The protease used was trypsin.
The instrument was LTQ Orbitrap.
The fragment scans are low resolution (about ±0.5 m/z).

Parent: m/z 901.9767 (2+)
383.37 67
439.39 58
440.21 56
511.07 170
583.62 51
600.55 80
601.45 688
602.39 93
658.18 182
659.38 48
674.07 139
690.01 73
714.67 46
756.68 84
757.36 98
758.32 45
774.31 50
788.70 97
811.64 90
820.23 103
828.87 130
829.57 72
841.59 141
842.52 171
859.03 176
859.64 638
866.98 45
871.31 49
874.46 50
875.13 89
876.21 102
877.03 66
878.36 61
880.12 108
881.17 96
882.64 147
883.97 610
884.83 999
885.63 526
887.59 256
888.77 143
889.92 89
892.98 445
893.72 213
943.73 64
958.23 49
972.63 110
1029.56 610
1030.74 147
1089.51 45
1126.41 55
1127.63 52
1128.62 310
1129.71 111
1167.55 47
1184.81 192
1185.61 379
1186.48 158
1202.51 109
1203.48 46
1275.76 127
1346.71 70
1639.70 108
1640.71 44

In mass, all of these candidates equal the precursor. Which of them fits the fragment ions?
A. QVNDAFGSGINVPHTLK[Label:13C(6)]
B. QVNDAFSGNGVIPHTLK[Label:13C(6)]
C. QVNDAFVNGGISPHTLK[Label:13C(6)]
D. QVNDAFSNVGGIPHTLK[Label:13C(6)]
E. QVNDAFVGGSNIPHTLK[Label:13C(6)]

The answer is E, QVNDAFVGGSNIPHTLK[Label:13C(6)].

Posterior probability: 0.99
Peak assignments:
- b4-H2O+, 439.39
- b5-NH3+, 511.07
- y5+, 601.45
- y5+ isotope, 602.39
- b6-NH3+, 658.18
- y13++, 674.07
- y6+, 714.67
- b7-NH3+, 757.36
- b7-NH3+ isotope, 758.32
- b7+, 774.31
- y15++, 788.70
- y7-NH3+, 811.64
- b9-NH3+, 871.31
- prec-H2O++, 892.98
- y9+, 972.63
- y10+, 1029.56
- y10+ isotope, 1030.74
- b11+, 1089.51
- y11+, 1128.62
- y11+ isotope, 1129.71
- b12-H2O+, 1184.81
- b12-NH3+, 1185.61
- b12-NH3+ isotope, 1186.48
- b12+, 1202.51
- b12+ isotope, 1203.48
- y12+, 1275.76
- y13+, 1346.71